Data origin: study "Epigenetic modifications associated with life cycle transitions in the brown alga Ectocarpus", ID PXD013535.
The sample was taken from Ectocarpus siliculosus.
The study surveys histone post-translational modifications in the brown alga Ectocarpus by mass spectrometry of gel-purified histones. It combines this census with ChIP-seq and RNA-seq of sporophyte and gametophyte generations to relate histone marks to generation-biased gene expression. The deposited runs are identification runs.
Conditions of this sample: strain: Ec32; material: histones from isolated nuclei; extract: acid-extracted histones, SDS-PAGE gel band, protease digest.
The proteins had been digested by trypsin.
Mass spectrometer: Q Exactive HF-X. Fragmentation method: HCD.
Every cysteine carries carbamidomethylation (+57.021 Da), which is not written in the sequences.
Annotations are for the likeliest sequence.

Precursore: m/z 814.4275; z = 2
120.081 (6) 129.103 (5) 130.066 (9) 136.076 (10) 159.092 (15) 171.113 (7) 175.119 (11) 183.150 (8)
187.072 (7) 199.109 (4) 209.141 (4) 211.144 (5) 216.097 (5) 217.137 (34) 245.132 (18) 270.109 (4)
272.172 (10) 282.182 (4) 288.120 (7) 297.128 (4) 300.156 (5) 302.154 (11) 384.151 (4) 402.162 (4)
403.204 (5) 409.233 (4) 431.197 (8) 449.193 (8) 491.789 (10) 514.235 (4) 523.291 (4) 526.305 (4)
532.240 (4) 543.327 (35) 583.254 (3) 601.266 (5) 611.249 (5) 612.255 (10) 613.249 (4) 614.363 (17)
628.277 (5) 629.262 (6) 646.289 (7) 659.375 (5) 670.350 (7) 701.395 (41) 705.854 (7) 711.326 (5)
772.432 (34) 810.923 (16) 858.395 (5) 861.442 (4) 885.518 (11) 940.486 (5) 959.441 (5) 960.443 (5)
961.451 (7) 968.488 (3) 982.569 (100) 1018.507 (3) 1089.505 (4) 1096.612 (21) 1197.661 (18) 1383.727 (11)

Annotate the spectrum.
y10 = 982.569, y7 = 701.395, y5 = 543.327, a2 = 217.137, y8 = 772.432, y11 = 1096.612, b2 = 245.132, y12 = 1197.661, y6 = 614.363, y14 = 1383.727, y1 = 175.119, b3 = 302.154, y9 = 885.518, y10++ = 491.789, PL-CO internal = 183.150, b4 = 431.197, LG internal = 171.113, GET internal = 288.120, b6 = 646.289, GE internal = 187.072, b6-NH3 = 629.262, PL internal = 211.144, a4 = 403.204, LGE internal = 300.156, TN internal = 216.097, b6-H2O = 628.277, PLA internal = 282.182, b5-H2O = 514.235, b5 = 532.240, GET-H2O internal = 270.109, GETN internal = 402.162

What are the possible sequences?
MLGETNPLASAPGTIR [0.99]

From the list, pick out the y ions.
y1, y5, y6, y7, y8, y9, y10, y11, y12 and y14.

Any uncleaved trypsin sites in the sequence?
There are none.

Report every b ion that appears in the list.
b2, b3, b4, b5 and b6.